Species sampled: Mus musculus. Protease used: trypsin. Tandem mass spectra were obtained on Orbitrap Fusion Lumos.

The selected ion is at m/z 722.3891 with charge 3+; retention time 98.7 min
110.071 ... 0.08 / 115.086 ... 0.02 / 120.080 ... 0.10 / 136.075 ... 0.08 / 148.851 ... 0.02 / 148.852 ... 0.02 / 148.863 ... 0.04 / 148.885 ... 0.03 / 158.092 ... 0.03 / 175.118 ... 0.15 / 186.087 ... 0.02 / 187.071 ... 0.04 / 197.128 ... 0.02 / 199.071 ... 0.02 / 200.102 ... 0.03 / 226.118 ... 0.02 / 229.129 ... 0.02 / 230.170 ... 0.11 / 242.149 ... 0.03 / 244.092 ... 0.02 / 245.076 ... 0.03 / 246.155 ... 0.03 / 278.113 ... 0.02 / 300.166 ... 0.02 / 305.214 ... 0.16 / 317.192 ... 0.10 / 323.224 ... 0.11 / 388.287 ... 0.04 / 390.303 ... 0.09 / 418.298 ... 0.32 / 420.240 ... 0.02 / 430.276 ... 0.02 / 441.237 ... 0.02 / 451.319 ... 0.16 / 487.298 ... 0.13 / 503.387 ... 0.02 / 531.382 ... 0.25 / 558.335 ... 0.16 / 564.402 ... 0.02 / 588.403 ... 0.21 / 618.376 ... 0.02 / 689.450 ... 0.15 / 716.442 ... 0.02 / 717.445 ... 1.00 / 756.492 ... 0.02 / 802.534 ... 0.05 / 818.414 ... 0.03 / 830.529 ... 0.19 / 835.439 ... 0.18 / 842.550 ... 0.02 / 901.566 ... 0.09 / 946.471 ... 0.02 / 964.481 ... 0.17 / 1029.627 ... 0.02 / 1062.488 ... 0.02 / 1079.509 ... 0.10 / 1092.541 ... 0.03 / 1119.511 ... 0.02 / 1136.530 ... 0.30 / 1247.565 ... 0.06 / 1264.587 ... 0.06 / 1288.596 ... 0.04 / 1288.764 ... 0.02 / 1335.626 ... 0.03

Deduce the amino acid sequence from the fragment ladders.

The uncharged mass of the precursor at m/z 722.3891 (3+) is 2164.145 Da.

For the y series, read from the C-terminus and start from water plus a proton (19.018):
y1 175.118: +156.100 = R
y2 246.155: +71.037 = A
y3 317.192: +71.037 = A
y4 430.276: +113.084 = L/I
y5 487.298: +57.022 = G
y6 558.335: +71.037 = A
y8 835.439: +277.104 = a gap that may be N + Y (this step gives no order)
y9 964.481: +129.042 = E
y10 1079.509: +115.028 = possibly D
y11 1136.530: +57.021 = G
y12 1264.587: +128.057 = Q
y13 1335.626: +71.039 = A
Taking the last y ion from MH+ leaves 829.53 = a gap that this step does not resolve

We read the b series from the N-terminus, starting from a proton (1.007):
b1 418.298: +417.291 = L/I with the terminal +304.21
b2 531.382: +113.084 = L/I
b3 588.403: +57.021 = G
b4 717.445: +129.042 = E
b5 830.529: +113.084 = L/I
b6 901.566: +71.037 = A
b7 1029.627: +128.061 = Q

So far the sequence reads [TMTpro]-LLGELAQG<115.028>E<277.104>AGLAAR, with masses in place of the unread parts. L is written for L/I.

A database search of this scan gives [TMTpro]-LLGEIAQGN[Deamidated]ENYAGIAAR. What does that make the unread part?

115.028 Da is N[Deamidated], whose residues add up to 115.027.
277.104 Da is NY, whose residues add up to 277.106.
Its calculated mass is 2164.145 Da, and the precursor gives 2164.145.

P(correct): 99%
Labelled peaks: 136.075 imm(Y); 158.092 y1-NH3; 175.118 y1; 186.087 int QG; 187.071 int GE; 200.102 int AQ; 229.129 y2-NH3; 242.149 int AGI; 244.092 int EN; 245.076 int N[Deamidated]E; 246.155 y2; 278.113 int NY; 300.166 y3-NH3; 305.214 cleaved tag; 317.192 y3; 390.303 a1; 418.298 b1; 430.276 y4; 487.298 y5; 503.387 a2; 531.382 b2; 558.335 y6; 588.403 b3; 689.450 a4; 717.445 b4; 802.534 a5; 818.414 y8-NH3; 830.529 b5; 835.439 y8; 901.566 b6; 946.471 y9-H2O; 964.481 y9; 1029.627 b7; 1062.488 y10-NH3; 1079.509 y10; 1119.511 y11-NH3; 1136.530 y11; 1247.565 y12-NH3; 1264.587 y12; 1335.626 y13